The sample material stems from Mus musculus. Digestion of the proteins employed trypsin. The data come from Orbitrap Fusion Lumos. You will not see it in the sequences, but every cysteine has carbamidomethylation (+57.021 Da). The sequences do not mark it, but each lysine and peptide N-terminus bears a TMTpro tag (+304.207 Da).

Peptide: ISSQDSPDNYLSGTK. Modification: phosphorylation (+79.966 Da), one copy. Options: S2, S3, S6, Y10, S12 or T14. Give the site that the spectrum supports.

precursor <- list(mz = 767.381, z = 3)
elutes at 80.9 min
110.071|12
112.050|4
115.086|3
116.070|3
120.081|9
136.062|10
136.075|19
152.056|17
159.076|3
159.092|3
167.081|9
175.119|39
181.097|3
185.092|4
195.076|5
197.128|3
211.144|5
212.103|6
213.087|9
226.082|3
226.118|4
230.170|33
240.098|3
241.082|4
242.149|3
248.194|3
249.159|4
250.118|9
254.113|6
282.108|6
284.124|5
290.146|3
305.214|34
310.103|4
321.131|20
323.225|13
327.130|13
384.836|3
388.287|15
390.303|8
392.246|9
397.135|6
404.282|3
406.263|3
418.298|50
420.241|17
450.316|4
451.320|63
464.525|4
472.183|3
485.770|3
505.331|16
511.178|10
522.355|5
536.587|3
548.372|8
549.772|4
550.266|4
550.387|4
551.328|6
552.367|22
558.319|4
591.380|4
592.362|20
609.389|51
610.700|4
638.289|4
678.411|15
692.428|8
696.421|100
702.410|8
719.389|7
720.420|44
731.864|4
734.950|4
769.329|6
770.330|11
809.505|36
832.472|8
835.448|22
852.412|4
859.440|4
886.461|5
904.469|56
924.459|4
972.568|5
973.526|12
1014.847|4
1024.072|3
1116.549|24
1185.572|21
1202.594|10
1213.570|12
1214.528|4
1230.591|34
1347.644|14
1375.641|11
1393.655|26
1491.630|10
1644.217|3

Take b(4) at 720.420 and b(5) at 835.448: this evidence fits S6 and not S3. Placement on S6 fits b(2) at 505.331, b(4) at 720.420 and b(5) at 835.448; placement on S2 does not. The assignment to S6 agrees with y(6) at 972.568 and b(8) at 1214.528, while the assignment to Y10 does not. Site assignment: S6 (ISSQDS[Phospho]PDNYLSGTK).

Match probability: 99%
Interpreted peaks:
451.320  y(1)
552.367  y(2)
609.389  y(3)
696.421  y(4)
809.505  y(5)
972.568  y(6)
418.298  b(1)
505.331  b(2)
592.362  b(3)
720.420  b(4)
835.448  b(5)
1214.528  b(8)
1491.630  b(10)
591.380  y(3)-H2O
678.411  y(4)-H2O
702.410  b(4)-H2O
904.469  b(6)-H3PO4
1116.549  b(8)-H3PO4
1230.591  b(9)-H3PO4
1393.655  b(10)-H3PO4
390.303  a(1)
692.428  a(4)
159.076  int GT
185.092  int PD-CO
213.087  int PD
327.130  int PDN
136.075  imm Y
305.214  intact tag